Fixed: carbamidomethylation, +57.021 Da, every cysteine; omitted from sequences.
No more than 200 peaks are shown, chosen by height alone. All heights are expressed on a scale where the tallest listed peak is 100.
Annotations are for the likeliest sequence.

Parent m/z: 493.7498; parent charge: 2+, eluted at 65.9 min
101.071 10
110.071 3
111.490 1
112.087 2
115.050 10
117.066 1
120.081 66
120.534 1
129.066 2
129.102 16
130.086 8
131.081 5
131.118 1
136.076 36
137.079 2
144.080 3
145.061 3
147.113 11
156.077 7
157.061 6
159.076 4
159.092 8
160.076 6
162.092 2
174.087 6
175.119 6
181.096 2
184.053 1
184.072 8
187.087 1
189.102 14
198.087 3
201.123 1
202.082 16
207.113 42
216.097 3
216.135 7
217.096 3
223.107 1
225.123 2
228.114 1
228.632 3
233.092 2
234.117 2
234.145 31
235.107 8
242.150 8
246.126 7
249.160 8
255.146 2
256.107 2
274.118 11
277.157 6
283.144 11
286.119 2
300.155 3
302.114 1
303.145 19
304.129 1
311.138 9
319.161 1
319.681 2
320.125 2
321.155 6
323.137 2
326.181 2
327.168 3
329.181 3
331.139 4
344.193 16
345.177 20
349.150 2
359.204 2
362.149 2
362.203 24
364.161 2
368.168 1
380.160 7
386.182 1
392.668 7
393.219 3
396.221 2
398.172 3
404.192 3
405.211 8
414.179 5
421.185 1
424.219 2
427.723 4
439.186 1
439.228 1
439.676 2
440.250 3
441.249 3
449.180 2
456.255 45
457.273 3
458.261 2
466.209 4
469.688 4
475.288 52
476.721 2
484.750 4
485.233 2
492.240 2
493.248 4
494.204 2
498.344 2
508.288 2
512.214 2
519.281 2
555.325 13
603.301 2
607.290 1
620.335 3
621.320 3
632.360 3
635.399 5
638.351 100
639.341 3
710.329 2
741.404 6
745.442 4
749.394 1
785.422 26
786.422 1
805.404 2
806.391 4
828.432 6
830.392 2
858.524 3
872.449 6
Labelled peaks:
101.071 → immonium Q
115.050 → b_2
117.066 → int(GS-CO)
120.081 → immonium F
129.102 → y_1-H2O
130.086 → y_1-NH3
136.076 → immonium Y
137.079 → immonium Y M+1
145.061 → int(GS)
147.113 → y_1
174.087 → a_3
184.072 → b_3-H2O
198.087 → int(QS-H2O)
202.082 → b_3
207.113 → int(SF-CO)
216.097 → int(QS)
216.135 → y_2-H2O
217.096 → int(SF-H2O)
234.145 → y_2
235.107 → int(SF)
242.150 → int(LQ)
249.160 → int(YL-CO)
277.157 → int(YL)
283.144 → int(FY-CO)
311.138 → int(FY)
319.681 → y_5 2+
321.155 → a_4
329.181 → int(LQS)
331.139 → b_4-H2O
344.193 → y_3-H2O
345.177 → y_3-NH3
349.150 → b_4
362.203 → y_3
380.160 → int(SFY-H2O)
393.219 → y_6 2+
398.172 → int(SFY)
405.211 → int(YLQ)
427.723 → y_7-H2O 2+
457.273 → y_4-H2O
458.261 → y_4-NH3
475.288 → y_4
484.750 → precursor-H2O 2+
485.233 → precursor-NH3 2+
512.214 → b_5
607.290 → b_6-H2O
620.335 → y_5-H2O
621.320 → y_5-NH3
638.351 → y_5
785.422 → y_6
786.422 → y_6 M+1
872.449 → y_7
Assignment: GGSFYLQSK 0.99
Chemical formula: C45H67N11O14
Theoretical neutral mass: 985.4869 Da
Precursor mass error: -1.9 ppm
Backbone bonds with an ion: 7 of 8
Taxon: Saccharomyces cerevisiae
Observed mass: 985.485 Da
Another precursor seems to contribute: SASWVPPSR, charge 2, m/z 493.76; its peaks: b_2 159.076, y_1 175.119, y_3 359.204, y_4 456.255, y_5 555.325, y_6 741.404, y_7 828.432

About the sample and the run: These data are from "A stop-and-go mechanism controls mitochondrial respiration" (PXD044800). The biological material was derived from Saccharomyces cerevisiae. Cleaved with trypsin. Acquisition instrument: Orbitrap Exploris 480.